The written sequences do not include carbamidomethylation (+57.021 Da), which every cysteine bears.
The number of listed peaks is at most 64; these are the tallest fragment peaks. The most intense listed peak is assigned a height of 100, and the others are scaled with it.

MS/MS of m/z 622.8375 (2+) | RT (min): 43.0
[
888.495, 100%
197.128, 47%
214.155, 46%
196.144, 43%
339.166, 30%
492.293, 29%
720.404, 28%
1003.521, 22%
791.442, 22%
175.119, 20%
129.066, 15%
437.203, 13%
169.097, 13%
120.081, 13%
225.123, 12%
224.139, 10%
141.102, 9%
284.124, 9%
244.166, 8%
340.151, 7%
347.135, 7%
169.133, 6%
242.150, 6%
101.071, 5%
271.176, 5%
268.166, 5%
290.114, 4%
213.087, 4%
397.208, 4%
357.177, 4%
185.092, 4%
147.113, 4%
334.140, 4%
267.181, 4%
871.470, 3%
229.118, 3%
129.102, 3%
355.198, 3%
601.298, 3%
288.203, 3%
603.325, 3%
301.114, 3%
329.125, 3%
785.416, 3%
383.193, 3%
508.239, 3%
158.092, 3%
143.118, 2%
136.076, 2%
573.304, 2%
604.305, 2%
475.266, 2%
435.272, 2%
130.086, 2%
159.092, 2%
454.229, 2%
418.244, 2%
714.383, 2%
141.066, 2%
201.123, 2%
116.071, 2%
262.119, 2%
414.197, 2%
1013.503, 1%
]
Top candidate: QIDPAVEGFIR - 0.99
PTMs: none
Chemical formula: C56H89N15O17
Calculated monoisotopic mass: 1243.6561 Da
Protein: Stromal membrane-associated protein 2 (SMAP2, Q8WU79)
Residues: 105-115
Species: Homo sapiens
Observed mass: 1243.660 Da
Order taken from the database: Q1-I2, V6-E7
What each peak is: 888.50 is y(8); 214.16 is a(2); 339.17 is b(3)-18; 492.29 is y(4); 720.40 is y(6); 1003.52 is y(9); 791.44 is y(7); 175.12 is y(1); 437.20 is b(4)-17; 169.10 is int(PA); 120.08 is immonium F; 225.12 is b(2)-17; 224.14 is b(2)-18; 141.10 is int(PA-28); 284.12 is int(DPA); 340.15 is b(3)-17; 242.15 is b(2); 101.07 is a(1); 271.18 is y(2)-17; 268.17 is int(PAV); 213.09 is int(DP); 397.21 is int(IDPA); 357.18 is b(3); 185.09 is int(DP-28); 334.14 is int(EGF); 871.47 is y(8)-17; 229.12 is int(ID); 601.30 is int(PAVEGF); 288.20 is y(2); 603.33 is y(5)-18; 383.19 is int(DPAV); 508.24 is b(5)-17; 158.09 is y(1)-17; 604.31 is y(5)-17; 475.27 is y(4)-17; 435.27 is y(3); 454.23 is b(4); 418.24 is y(3)-17; 201.12 is int(ID-28)

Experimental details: Sample: Homo sapiens. The sample: clinical group: histologically normal; time: adult; material: CD4+ T cells; extract: basic reversed-phase peptide fractionation; method: basic reversed-phase fractionation, LTQ Orbitrap Velos; fraction: 05. Fragmentation technique: HCD.